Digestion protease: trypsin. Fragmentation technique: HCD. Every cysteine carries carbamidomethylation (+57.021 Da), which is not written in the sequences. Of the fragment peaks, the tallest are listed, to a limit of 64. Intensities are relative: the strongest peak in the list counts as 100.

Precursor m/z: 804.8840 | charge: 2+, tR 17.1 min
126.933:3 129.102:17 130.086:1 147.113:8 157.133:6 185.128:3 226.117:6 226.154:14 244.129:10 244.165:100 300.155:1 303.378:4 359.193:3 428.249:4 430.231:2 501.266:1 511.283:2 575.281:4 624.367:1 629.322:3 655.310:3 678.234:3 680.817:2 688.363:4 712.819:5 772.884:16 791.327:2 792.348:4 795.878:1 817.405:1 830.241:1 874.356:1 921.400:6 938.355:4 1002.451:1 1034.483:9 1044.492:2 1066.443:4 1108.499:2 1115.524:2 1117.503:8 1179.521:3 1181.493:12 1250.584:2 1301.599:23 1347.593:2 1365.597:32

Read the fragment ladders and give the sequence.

The 2+ precursor at m/z 804.8840 corresponds to a neutral mass of 1607.753 Da.

y ions: C-terminus first, starting mass water plus a proton (19.018):
y1 147.113: +128.095 = K
y2 244.165: +97.052 = P
y3 359.193: +115.028 = D
y4 430.231: +71.038 = A
y5 501.266: +71.035 = A
y(n) 629.322: +128.056 = possibly Q, or A + G (order not shown)
y(n) 792.348: +163.026 = M(+31.99)
y(n) 921.400: +129.052 = E
y(n) 1034.483: +113.083 = L/I
Gap from the last y ion to MH+: 574.28 = a gap, left open

Take a proton (1.007) as the start and read the b series from the N-terminus:
b2 185.128: +184.121 = possibly A + L/I (order not shown)
b3 300.155: +115.027 = D
b4 428.249: +128.094 = K
b5 575.281: +147.032 = M(+15.99)
b6 688.363: +113.082 = L/I
b7 817.405: +129.042 = E
b(n) 1108.499: +291.094 = a gap, left open
b(n) 1179.521: +71.022 = A
b(n) 1365.597: +186.076 = possibly W, or A + D, or E + G (order not shown)
Going from the last b ion to the whole peptide (MH+ minus water): 225.15 = possibly K + P (order not shown)

Partial sequence: {184.121}DKM[Oxidation]LEM[Dioxidation]{128.056}AADPK. Leu and Ile weigh the same, so both are written L.

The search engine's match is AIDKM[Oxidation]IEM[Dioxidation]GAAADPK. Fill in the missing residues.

AI weighs 184.121, for the gap of 184.121.
GA weighs 128.059, for the gap of 128.056.
Calculated mass 1607.753 Da; observed 1607.753 Da.

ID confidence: probable
Matched peaks: {"y1-H2O": 129.10, "y1-NH3": 130.09, "y1": 147.11, "a2": 157.13, "b2": 185.13, "y2-H2O": 226.15, "int(DK)": 244.13, "y2": 244.17, "b3": 300.16, "y3": 359.19, "b4": 428.25, "y4": 430.23, "y5": 501.27, "b5-CH4SO": 511.28, "b5": 575.28, "b6-CH4SO": 624.37, "y7": 629.32, "y12²⁺": 655.31, "b6": 688.36, "y13²⁺": 712.82, "parent-CH4SO²⁺": 772.88, "y8": 792.35, "parent-H2O²⁺": 795.88, "b7": 817.41, "y9": 921.40, "y10": 1034.48, "b10": 1108.50, "b11": 1179.52, "b12": 1250.58, "b13-CH4SO": 1301.60, "b13-H2O": 1347.59, "b13": 1365.60}